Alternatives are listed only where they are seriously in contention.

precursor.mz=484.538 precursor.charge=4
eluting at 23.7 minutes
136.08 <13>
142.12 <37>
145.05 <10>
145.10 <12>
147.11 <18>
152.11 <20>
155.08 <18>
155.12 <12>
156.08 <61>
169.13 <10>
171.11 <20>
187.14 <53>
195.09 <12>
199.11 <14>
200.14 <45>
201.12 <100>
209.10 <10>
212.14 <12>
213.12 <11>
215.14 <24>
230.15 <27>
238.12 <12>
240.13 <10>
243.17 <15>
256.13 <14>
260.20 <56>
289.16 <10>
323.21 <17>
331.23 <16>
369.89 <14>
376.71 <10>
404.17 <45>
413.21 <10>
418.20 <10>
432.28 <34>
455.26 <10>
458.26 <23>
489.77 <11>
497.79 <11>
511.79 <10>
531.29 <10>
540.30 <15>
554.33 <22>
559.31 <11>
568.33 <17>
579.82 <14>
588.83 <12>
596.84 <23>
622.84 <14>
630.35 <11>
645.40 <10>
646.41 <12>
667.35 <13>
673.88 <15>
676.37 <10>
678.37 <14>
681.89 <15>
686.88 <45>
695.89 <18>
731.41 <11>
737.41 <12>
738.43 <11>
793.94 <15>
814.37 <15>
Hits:
1. LTKKFSRHHGPTITAKL (0.99)
Modified residues: none
Matched intensity: 29%
From protein: Protein AMBP (AMBP, P02760)
Protein's organism: Homo sapiens
Observed mass: 1934.123 Da
Identified fragments: 187.14 = a2 | 215.14 = b2 | 238.12 = internal-GPT-H2O | 243.17 = y2-NH3 | 256.13 = internal-GPT | 260.20 = y2 | 331.23 = y3 | 432.28 = y4 | 559.31 = b15+++ | 568.33 = b9++ | 596.84 = b10++ | 646.41 = y6 | 686.88 = b12-H2O++ | 695.89 = b12++ | 793.94 = b14-H2O++

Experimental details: The sample under study is from Homo sapiens. Experimental condition: material: urine; method: CE-MS/MS, Orbitrap Velos, positive mode, HCD. The workflow contained no protease digestion step.